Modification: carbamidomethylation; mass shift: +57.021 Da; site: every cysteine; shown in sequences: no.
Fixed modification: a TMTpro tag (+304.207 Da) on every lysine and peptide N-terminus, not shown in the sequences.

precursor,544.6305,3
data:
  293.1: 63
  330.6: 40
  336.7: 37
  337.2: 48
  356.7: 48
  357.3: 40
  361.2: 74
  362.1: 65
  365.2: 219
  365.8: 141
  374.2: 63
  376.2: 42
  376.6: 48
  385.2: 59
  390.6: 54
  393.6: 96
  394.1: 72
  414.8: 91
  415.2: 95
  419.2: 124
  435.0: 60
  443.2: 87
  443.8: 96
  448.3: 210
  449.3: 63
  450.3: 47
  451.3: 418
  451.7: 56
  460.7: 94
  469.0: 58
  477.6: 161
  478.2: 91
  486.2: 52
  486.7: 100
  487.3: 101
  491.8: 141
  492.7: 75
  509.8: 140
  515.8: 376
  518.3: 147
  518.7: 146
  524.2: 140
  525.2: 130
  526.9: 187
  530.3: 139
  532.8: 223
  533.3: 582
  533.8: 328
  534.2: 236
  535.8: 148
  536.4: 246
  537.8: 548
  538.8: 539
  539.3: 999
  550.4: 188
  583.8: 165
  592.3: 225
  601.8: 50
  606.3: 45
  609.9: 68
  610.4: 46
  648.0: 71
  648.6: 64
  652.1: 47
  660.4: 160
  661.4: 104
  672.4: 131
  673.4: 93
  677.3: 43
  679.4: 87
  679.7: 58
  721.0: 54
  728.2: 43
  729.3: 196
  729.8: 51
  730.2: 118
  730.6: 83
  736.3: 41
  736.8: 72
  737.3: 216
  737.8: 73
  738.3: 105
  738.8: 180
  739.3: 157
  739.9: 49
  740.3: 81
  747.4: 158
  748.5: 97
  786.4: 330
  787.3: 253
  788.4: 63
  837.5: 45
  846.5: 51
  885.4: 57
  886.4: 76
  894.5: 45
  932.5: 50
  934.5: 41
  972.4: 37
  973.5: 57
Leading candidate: AGNLSVNSHSSVR (0.99)
Mods: only the fixed ones
Molecular formula: C61[13C]7H115N21[15N]2O23
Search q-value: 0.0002
Observed mass: 1630.870 Da
Order not fixed by the main ion series: G2-L4, S11-R13
Ions assigned: 336.7 [y6(2+)], 361.2 [y3], 376.2 [b1], 393.6 [y7(2+)], 443.2 [y8(2+)], 448.3 [y4], 449.3 [y4 isotope], 486.7 [y9(2+)], 524.2 [b8(2+)], 530.3 [b3-NH3], 660.4 [b4], 672.4 [y6], 729.3 [b12(2+) or b5-H2O], 747.4 [b5], 748.5 [b5 isotope], 786.4 [y7], 846.5 [b6], 885.4 [y8], 972.4 [y9]

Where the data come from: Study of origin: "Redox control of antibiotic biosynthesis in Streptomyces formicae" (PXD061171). The material is from Streptomyces formicae. The protease used was trypsin. Mass spectrometer: Orbitrap Eclipse. Fragmentation method: CID. Fragment m/z values are accurate only to about 0.5.